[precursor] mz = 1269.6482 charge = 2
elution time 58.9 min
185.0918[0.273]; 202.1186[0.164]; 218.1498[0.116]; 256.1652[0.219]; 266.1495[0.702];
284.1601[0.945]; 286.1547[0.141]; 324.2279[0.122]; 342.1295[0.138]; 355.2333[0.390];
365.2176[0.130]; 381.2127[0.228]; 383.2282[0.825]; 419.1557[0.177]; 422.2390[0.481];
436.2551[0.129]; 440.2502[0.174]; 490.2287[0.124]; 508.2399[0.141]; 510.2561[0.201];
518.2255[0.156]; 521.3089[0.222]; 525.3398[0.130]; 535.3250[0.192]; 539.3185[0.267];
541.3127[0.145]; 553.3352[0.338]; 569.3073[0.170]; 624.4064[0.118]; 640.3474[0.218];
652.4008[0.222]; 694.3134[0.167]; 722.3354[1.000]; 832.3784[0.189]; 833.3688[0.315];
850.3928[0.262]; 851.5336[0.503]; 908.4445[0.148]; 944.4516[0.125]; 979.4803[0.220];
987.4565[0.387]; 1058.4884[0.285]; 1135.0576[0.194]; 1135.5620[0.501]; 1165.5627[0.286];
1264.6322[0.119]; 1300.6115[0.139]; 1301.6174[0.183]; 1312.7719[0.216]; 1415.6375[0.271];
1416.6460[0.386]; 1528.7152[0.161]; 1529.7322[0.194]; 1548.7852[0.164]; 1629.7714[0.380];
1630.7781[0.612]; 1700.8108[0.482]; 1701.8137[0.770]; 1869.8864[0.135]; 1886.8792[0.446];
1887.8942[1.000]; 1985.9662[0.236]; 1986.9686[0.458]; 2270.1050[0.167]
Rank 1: VGIPSVVWATIDELAHQPDEYAK
Probability: 99%
Modifications: none
Chemical formula: C116H176N28O36
Calculated monoisotopic mass: 2537.2802 Da
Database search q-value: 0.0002
Taxon: Coprothermobacter proteolyticus
Observed mass: 2537.282 Da
Order taken from the database: V1-I3, P4-V6, E13-L14, P18-D19, A22-K23
Explained peaks: 1887.8942 is y16 iso1; 722.3354 is y6; 284.1601 is int. PSV; 383.2282 is int. PSVV; 1701.8137 is y15 iso1; 266.1495 is int. PSV-H2O; 1630.7781 is y14 iso1; 1135.5620 is y20^2+ iso1; 1700.8108 is y15; 1986.9686 is y17 iso1; 1886.8792 is y16; 987.4565 is y8; 1416.6460 is y12 iso1; 1629.7714 is y14; 553.3352 is b6; 833.3688 is y7-NH3; 1058.4884 is y9; 1415.6375 is y12; 850.3928 is y7; 1985.9662 is y17; 381.2127 is y3; 652.4008 is b7; 640.3474 is int. PSVVWA; 510.2561 is y4; 1135.0576 is y20^2+; 535.3250 is b6-H2O; 832.3784 is y7-H2O; 1301.6174 is y11 iso1; 569.3073 is int. PSVVW; 1528.7152 is y13; 1300.6115 is y11; 342.1295 is int. PDE; 525.3398 is a6; 436.2551 is b5-H2O; 624.4064 is a7; 218.1498 is y2

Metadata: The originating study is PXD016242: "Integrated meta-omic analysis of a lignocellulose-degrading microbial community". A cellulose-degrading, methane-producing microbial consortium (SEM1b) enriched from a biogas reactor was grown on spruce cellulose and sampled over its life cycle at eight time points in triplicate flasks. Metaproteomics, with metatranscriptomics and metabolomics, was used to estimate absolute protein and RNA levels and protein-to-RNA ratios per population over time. Sample details: organism: SEM1b microbial consortium (Ruminiclostridium thermocellum, Coprothermobacter proteolyticus, Methanothermobacter thermautotrophicus and others); material: cells from culture; medium: spruce cellulose medium; time: 13 h. The proteins underwent trypsin digestion. The peptide ions were fragmented by HCD; the mass spectrometer was Q Exactive.